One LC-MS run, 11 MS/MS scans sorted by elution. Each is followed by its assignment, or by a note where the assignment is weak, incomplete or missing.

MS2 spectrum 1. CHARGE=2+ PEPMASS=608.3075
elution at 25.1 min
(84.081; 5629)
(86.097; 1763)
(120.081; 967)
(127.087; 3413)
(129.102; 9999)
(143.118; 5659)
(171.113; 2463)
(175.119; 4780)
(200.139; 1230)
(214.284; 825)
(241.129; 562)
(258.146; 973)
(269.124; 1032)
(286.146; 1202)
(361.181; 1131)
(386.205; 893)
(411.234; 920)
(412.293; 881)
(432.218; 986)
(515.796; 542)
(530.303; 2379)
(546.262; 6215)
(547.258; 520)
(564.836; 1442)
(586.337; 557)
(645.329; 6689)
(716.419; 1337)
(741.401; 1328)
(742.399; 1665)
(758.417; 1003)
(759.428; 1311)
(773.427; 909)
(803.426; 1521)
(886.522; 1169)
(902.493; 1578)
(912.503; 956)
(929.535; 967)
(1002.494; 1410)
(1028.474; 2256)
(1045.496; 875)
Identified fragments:
y(1) +R: 175.119
y(3) +AD: 361.181
y(4) +A: 432.218
y(5) +N: 546.262
y(6) +V: 645.329
y(9) +DNK(+43.01): 1045.496
b(2) +AV: 171.113
b(5)^2 +DNK(+43.01): 286.146
y(9)-NH3: 1028.474
a(2): 143.118
a(3): 258.146
Likeliest peptide: AVDNK(+43.01)VNAADR
ID confidence: favoured

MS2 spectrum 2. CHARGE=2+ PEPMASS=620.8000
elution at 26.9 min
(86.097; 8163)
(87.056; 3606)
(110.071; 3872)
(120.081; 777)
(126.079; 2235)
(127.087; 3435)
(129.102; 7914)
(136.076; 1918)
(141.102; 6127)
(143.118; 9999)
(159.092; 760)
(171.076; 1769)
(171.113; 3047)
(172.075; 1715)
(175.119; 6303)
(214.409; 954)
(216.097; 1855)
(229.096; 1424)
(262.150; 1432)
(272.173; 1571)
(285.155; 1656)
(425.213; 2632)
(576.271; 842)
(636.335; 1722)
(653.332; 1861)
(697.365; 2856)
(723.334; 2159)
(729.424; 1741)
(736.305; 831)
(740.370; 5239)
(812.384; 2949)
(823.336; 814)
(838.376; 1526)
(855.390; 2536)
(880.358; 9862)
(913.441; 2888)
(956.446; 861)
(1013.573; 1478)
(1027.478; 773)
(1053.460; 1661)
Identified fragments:
y(1) +R: 175.119
y(2) +S: 262.150
y(3) +Y: 425.213
y(5) +GK(+43.01): 653.332
y(6) +S: 740.370
y(7) +D: 855.390
y(8) +T: 956.446
b(2) +GL: 171.113
b(3) +N: 285.155
y(6)-NH3: 723.334
y(7)-NH3: 838.376
y(9)-NH3: 1053.460
a(2): 143.118
internal NT: 216.097
Imm-L/I: 86.097
Imm-N: 87.056
Imm-Y: 136.076
Likeliest peptide: GLNTDSGK(+43.01)YSR
ID confidence: probable
Modified residues: carbamylation on K8
Chemical formula: C50H81N17O20
Precursor mass error: +0.9 ppm
Explained intensity: 49%

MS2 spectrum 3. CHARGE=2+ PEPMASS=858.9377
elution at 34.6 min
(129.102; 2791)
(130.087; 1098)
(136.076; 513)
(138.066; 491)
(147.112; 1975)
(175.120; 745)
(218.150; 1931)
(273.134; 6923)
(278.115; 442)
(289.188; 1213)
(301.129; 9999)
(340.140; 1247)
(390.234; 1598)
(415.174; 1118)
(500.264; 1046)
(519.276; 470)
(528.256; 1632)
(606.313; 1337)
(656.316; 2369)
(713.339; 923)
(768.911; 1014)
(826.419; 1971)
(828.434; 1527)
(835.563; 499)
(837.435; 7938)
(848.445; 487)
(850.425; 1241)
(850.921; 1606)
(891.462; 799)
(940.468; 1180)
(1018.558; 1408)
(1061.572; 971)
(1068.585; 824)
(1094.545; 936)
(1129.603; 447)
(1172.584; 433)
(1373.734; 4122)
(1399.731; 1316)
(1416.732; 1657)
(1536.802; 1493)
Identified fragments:
y(1) +K: 147.112
y(2) +A: 218.150
y(3) +A: 289.188
y(4) +T: 390.234
y(5) +E: 519.276
y(6) +S: 606.313
y(8) +NK(+43.01): 891.462
y(10) +GL: 1061.572
y(14): 1416.732
b(2) +HY: 301.129
b(4) +GG: 415.174
b(5) +L: 528.256
b(6) +Q: 656.316
b(7) +G: 713.339
b(8) +L: 826.419
b(9) +N: 940.468
y(1)-H2O: 129.102
y(1)-NH3: 130.087
y(11)-NH3: 1172.584
y(14)-NH3: 1399.731
b(3)-H2O: 340.140
b(10)-NH3: 1094.545
a(2): 273.134
a(5): 500.264
precursor-NH3^2: 850.425
internal YGG: 278.115
Imm-Y: 136.076
precursor-NH3^2 13C: 850.921
Likeliest peptide: HYGGLQGLNK(+43.01)SETAAK
ID confidence: probable
Modified residues: carbamylation on K10
Chemical formula: C73H117N23O25
Precursor mass error: +1.0 ppm
Explained intensity: 71%

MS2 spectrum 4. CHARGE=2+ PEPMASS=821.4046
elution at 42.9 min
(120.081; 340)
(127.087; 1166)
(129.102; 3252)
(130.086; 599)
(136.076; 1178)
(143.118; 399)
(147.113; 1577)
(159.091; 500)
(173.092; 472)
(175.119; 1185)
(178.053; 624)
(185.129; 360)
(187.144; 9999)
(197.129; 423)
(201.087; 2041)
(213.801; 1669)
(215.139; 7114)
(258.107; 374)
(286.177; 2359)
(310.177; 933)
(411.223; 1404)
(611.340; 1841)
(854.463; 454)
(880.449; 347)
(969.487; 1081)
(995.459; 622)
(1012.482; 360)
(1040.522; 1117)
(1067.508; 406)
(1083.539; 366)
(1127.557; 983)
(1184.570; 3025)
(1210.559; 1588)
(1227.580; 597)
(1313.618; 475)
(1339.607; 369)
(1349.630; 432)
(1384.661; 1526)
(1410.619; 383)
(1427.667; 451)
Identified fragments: no ion series assigned
Likeliest peptide: unknown

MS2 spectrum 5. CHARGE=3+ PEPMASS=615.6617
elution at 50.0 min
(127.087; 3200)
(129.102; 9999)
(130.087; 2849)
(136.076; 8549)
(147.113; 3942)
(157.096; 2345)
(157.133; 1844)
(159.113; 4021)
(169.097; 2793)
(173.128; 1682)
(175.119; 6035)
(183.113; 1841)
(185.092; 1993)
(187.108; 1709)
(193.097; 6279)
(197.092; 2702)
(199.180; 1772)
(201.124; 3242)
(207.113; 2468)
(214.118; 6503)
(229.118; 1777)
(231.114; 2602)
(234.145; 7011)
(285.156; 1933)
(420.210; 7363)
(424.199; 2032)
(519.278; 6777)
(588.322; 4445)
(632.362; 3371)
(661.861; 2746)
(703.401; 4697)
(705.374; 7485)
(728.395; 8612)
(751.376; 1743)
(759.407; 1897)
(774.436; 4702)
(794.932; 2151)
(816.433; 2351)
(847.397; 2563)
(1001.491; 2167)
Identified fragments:
y(1) +K: 147.113
y(2) +S: 234.145
y(4) +GE: 420.210
y(5) +V: 519.278
y(6) +I: 632.362
y(7) +A: 703.401
y(8) +A: 774.436
y(15)^2: 816.433
b(2) +VN: 214.118
b(3) +A: 285.156
y(1)-H2O: 129.102
y(1)-NH3: 130.087
b(2)-NH3: 197.092
Likeliest peptide: VNAADRK(+43.01)C(+57.02)LAAIVGESK
ID confidence: probable
Modified residues: carbamylation on K7 and carbamidomethylation on C8
Chemical formula: C76H133N25O26S
Precursor mass error: +3.2 ppm
Explained intensity: 42%

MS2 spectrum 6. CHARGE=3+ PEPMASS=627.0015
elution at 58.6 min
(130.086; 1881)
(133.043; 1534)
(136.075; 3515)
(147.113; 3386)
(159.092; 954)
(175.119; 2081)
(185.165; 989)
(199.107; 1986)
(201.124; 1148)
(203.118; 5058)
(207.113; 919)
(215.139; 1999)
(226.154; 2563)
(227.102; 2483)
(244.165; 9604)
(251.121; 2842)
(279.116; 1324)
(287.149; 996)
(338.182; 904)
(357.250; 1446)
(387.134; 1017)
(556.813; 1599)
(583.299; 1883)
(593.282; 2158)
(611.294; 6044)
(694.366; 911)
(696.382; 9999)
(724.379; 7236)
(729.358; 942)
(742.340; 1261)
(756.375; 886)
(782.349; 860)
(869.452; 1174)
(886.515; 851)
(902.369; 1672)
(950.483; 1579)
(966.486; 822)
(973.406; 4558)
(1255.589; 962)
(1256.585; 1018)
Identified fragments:
y(1) +K: 147.113
y(2) +P: 244.165
y(3) +L: 357.250
b(5): 611.294
b(6) +I: 724.379
b(8) +PE: 950.483
y(1)-NH3: 130.086
y(2)-H2O: 226.154
b(2)-NH3: 287.149
b(5)-H2O: 593.282
a(5): 583.299
a(6): 696.382
internal PEC(+57.02): 387.134
Imm-C(cam): 133.043
Imm-Y: 136.075
Likeliest peptide: FRGYSIPEC(+57.02)QK(+43.01)LLPK
ID confidence: uncertain

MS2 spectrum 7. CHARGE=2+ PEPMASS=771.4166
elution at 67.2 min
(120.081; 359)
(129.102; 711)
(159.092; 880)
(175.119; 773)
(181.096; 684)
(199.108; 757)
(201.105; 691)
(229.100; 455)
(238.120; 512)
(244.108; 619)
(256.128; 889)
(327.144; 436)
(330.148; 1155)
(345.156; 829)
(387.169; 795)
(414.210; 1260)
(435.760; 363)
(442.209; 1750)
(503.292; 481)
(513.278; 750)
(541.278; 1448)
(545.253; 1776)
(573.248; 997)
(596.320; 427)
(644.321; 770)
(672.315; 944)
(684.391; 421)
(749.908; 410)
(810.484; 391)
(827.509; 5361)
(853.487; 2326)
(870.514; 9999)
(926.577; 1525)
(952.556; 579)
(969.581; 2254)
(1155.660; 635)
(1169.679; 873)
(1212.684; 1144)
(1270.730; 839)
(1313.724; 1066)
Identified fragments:
y(1) +R: 175.119
y(4) +QSL: 503.292
y(7) +PVK(+43.01): 870.514
y(7)^2: 435.760
y(8) +V: 969.581
y(9) +W: 1155.660
y(10) +G: 1212.684
y(11) +T: 1313.724
b(2) +MP: 229.100
b(3) +T: 330.148
b(4) +G: 387.169
b(5) +W: 573.248
b(6) +V: 672.315
y(7)-NH3: 853.487
y(8)-NH3: 952.556
a(2): 201.105
a(5): 545.253
a(6): 644.321
internal PT-H2O: 181.096
internal PT: 199.108
internal PTG-H2O: 238.120
internal GW: 244.108
internal PTG: 256.128
internal TGW-H2O: 327.144
internal TGW: 345.156
internal PTGW: 442.209
internal PTGWV: 541.278
Imm-W: 159.092
Likeliest peptide: MPTGWVPVK(+43.01)QSLR
ID confidence: probable
Modified residues: carbamylation on K9
Chemical formula: C69H112N20O18S
Precursor mass error: +0.1 ppm
Explained intensity: 73%

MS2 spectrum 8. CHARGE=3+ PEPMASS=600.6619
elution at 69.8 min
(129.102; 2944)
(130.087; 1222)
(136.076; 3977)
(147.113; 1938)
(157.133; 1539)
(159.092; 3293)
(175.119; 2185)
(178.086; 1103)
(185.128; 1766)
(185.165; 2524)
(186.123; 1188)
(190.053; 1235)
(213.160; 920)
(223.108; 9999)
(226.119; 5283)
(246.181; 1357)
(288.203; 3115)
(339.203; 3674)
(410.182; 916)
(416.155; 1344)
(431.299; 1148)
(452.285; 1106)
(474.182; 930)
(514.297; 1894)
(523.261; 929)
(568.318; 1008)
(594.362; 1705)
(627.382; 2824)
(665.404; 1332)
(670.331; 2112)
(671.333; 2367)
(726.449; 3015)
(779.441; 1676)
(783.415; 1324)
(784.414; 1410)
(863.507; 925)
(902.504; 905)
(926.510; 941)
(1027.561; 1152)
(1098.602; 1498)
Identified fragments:
y(1) +K: 147.113
y(2) +V: 246.181
y(3) +K(+57.02): 431.299
y(4) +Y: 594.362
y(5) +A: 665.404
y(6) +N: 779.441
y(7) +F: 926.510
y(8) +T: 1027.561
y(9) +A: 1098.602
y(1)-H2O: 129.102
y(1)-NH3: 130.087
a(2): 223.108
internal PQL: 339.203
internal PQLL: 452.285
Imm-Y: 136.076
Likeliest peptide: SYPQLLATFNAYK(+57.02)VK
ID confidence: probable
Modified residues: carbamidomethylation on K13
Chemical formula: C85H130N20O23
Precursor mass error: +1.2 ppm
Explained intensity: 44%

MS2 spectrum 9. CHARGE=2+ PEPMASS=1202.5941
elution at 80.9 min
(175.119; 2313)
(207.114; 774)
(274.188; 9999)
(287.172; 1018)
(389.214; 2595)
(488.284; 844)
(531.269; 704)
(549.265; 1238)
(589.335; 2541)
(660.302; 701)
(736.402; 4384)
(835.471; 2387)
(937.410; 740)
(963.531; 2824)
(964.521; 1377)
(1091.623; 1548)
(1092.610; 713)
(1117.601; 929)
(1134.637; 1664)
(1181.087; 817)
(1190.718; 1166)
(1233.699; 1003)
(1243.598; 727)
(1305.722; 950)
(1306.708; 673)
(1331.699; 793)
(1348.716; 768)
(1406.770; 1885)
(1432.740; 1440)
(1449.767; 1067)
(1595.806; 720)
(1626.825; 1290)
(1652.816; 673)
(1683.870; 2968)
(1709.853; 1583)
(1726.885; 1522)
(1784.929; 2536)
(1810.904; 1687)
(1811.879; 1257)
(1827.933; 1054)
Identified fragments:
y(1) +R: 175.119
y(2) +V: 274.188
y(3) +D: 389.214
y(4) +V: 488.284
y(5) +T: 589.335
y(6) +F: 736.402
y(7) +V: 835.471
y(8) +Q: 963.531
y(9) +K(+43.01): 1134.637
y(10) +V: 1233.699
y(11) +D: 1348.716
y(12) +T: 1449.767
y(15) +GGY: 1726.885
y(16) +T: 1827.933
y(9)-NH3: 1117.601
y(11)-NH3: 1331.699
y(12)-NH3: 1432.740
y(13)-NH3: 1595.806
y(14)-NH3: 1652.816
y(15)-NH3: 1709.853
y(16)-NH3: 1810.904
b(7)-H2O: 660.302
b(10)-H2O: 937.410
a(2): 207.114
Likeliest peptide: AYGDGLTGGYTDVK(+43.01)QVFTVDVR
ID confidence: probable
Modified residues: carbamylation on K14
Chemical formula: C106H162N28O36
Precursor mass error: +1.2 ppm
Explained intensity: 68%

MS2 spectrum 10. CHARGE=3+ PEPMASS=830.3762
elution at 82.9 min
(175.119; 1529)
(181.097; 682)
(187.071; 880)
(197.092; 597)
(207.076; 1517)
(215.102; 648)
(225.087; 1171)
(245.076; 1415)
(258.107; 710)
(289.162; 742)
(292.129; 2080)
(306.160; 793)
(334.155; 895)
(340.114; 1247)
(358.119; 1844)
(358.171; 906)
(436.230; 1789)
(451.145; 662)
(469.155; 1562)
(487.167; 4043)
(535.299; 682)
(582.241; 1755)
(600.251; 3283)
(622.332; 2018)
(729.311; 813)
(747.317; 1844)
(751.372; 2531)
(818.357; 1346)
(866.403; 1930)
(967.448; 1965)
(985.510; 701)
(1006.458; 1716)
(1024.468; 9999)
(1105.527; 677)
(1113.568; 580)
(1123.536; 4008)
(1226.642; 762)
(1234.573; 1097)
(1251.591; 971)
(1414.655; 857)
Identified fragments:
y(1) +R: 175.119
y(2) +N: 289.162
y(3) +F: 436.230
y(4) +V: 535.299
y(5) +S: 622.332
y(6) +E: 751.372
y(7) +D: 866.403
y(8) +T: 967.448
y(9) +G: 1024.468
y(10) +V: 1123.536
y(11) +Q: 1251.591
y(12) +Y: 1414.655
b(4): 487.167
b(5) +L: 600.251
b(6) +F: 747.317
b(7) +A: 818.357
y(9)-H2O: 1006.458
y(10)-H2O: 1105.527
y(11)-NH3: 1234.573
b(2)-H2O: 225.087
b(3)-H2O: 340.114
b(4)-H2O: 469.155
b(5)-H2O: 582.241
b(6)-H2O: 729.311
a(2): 215.102
internal AD: 187.071
internal DE: 245.076
internal AGE: 258.107
internal YQ: 292.129
Likeliest peptide: (+42.01)-EADELFAAGEYQVGTDESVFNR
ID confidence: probable
Modified residues: acetylation on the N-terminus
Chemical formula: C108H157N27O41
Precursor mass error: +1.5 ppm
Explained intensity: 85%

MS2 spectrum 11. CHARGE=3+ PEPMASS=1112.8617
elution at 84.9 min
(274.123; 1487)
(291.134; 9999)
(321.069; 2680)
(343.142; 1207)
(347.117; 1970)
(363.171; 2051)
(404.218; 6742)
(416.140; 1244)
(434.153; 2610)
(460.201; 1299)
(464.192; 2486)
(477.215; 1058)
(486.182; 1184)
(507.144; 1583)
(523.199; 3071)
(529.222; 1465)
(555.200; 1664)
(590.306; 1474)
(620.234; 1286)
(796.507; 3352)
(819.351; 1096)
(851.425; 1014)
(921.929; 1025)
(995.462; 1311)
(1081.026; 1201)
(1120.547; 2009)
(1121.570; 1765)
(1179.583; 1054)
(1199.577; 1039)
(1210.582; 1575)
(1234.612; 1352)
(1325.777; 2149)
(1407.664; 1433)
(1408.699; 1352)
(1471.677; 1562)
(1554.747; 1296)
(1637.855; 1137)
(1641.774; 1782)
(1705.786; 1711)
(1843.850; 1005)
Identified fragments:
y(7): 851.425
y(11): 1199.577
y(15): 1471.677
y(17) +SF: 1705.786
y(18)^2 +H: 921.929
y(19)^2 +F: 995.462
y(23)^2: 1210.582
y(16)-CH4SO: 1554.747
Likeliest peptide: IADGC(+57.02)TGLQGFLIFHSFGGGTGSGFSSLLM(+15.99)ER picked at isotope +1
ID confidence: outside chance
Competing matches: IADGC(+57.02)TGLQ(+0.98)GFLIFHSFGGGTGSGFSSLLM(+15.99)ER - outside chance
A deamidated peptide is hard to tell from a heavier isotope of the unmodified one.

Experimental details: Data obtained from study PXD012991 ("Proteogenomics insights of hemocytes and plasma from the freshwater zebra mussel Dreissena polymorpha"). Taxonomy: Dreissena polymorpha. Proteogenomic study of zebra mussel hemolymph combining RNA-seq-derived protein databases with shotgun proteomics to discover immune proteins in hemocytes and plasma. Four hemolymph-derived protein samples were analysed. For digestion, trypsin was used. Spectra were acquired on Q Exactive.